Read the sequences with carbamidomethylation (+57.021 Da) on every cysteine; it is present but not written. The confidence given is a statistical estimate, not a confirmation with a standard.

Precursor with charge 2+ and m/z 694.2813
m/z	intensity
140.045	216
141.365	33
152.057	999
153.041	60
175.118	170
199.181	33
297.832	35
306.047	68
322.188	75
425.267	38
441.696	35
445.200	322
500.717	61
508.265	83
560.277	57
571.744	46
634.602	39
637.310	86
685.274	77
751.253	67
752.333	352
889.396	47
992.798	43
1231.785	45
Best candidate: [-17.0265]-QEEEHDEWFR - near certain, 99%
PTMs: cyclisation to pyroglutamate on the N-terminus | Formula: C61H78N16O22 | Precursor error: +0.3 ppm | Intensity explained: 43% | Backbone bonds with an ion: 6 of 9 | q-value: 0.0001 | From protein: Twitchin (unc-22, Q23551) | Taxon: Caenorhabditis elegans | Measured neutral mass: 1386.548 Da | Residues the ladder does not order: Q1-E4
Labelled peaks:
175.118	y1 +R
322.188	y2 +F
508.265	y3 +W
637.310	y4 +E
752.333	y5 +D
889.396	y6 +H
445.200	y6(2+)
751.253	b6
500.717	y7-H2O(2+)
685.274	precursor-H2O(2+)

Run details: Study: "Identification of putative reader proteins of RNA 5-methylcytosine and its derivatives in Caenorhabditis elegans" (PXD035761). This sample is of Caenorhabditis elegans origin. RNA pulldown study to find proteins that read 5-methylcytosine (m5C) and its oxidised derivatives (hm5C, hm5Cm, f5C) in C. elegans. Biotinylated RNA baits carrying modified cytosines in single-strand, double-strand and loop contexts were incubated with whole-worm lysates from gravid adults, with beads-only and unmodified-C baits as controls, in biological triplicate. Conditions of this sample: material: whole worm lysate, RNA bait pulldown; time: gravid adult; medium: NGM plates with E. coli HB101. The peptides come from proteins digested with trypsin. Instrument used: Q Exactive. Fragment peaks have been charge-reduced to 1+ wherever their charge could be determined.